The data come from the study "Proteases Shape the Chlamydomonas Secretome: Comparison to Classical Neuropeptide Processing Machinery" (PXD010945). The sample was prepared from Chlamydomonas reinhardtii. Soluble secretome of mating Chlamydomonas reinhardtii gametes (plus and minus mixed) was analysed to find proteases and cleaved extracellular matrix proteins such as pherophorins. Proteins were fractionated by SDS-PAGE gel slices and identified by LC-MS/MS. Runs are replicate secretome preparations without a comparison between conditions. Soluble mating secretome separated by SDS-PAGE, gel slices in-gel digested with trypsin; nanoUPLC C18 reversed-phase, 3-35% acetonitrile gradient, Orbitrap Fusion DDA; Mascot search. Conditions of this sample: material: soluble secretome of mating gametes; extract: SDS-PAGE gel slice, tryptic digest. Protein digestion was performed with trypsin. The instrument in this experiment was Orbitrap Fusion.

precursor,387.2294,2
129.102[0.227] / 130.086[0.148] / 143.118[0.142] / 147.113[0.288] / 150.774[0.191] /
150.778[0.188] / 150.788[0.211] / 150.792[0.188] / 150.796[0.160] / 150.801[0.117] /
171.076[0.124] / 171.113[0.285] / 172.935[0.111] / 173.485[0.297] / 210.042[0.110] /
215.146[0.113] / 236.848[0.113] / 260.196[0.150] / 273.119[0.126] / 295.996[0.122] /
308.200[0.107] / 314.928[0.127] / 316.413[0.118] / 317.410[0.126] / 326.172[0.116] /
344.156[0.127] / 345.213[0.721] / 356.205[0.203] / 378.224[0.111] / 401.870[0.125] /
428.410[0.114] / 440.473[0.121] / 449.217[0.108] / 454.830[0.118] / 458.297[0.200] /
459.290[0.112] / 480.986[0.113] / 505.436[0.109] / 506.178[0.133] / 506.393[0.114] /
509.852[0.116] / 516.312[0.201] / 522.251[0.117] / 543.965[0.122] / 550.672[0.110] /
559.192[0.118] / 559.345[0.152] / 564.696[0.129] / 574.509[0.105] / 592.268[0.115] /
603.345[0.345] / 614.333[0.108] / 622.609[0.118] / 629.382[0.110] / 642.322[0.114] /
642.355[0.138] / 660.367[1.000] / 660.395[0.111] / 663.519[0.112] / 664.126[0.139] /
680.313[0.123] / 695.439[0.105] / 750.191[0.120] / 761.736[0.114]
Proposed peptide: LGSGQAIK
How sure: 0.99
Calculated monoisotopic mass: 772.4443 Da; Explained intensity: 32%; From protein: peptidylprolyl isomerase (CHLRE_02g095122v5, A0A2K3E1T2); Organism: Chlamydomonas reinhardtii; Measured neutral mass: 772.444 Da
Identified fragments: 147.113 (y1) | 260.196 (y2) | 459.290 (y4) | 516.312 (y5) | 603.345 (y6) | 660.367 (y7) | 171.113 (b2) | 129.102 (y1-H2O) | 130.086 (y1-NH3) | 642.355 (y7-H2O) | 143.118 (a2) | 378.224 (precursor-H2O²⁺) | 273.119 (internal SGQ) | 344.156 (internal SGQA)